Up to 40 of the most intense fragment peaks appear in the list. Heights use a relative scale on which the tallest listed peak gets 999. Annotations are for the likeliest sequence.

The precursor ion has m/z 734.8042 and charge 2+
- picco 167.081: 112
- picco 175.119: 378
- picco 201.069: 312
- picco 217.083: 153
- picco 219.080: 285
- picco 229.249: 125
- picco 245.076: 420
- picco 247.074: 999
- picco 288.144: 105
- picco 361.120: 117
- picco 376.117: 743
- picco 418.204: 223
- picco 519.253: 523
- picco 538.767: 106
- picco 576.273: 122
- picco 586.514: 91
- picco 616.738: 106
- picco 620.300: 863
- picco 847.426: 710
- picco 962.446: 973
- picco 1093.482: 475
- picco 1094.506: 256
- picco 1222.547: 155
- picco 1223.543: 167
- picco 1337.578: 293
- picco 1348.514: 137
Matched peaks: 175.119 (y1 +R), 418.204 (y3 +NE), 519.253 (y4 +T), 620.300 (y5 +T), 847.426 (y7 +NL), 962.446 (y8 +D), 1093.482 (y9 +M), 1222.547 (y10 +E), 247.074 (b2 +MD), 376.117 (b3 +E), 219.080 (a2), 217.083 (internal DE-CO), 245.076 (internal DE), 361.120 (internal MDN), 1223.543 (y10 iso1)
Best match: MDEMDNLTTNER, almost certain, 99%
Monoisotopic mass: 1467.5970 Da; Precursor mass error: -2.1 ppm; Measured neutral mass: 1467.594 Da

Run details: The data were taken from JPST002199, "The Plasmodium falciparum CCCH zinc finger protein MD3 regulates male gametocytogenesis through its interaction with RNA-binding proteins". Conditions of this sample: organism: Plasmodium falciparum. The proteins were cleaved with trypsin. Frag. method: HCD.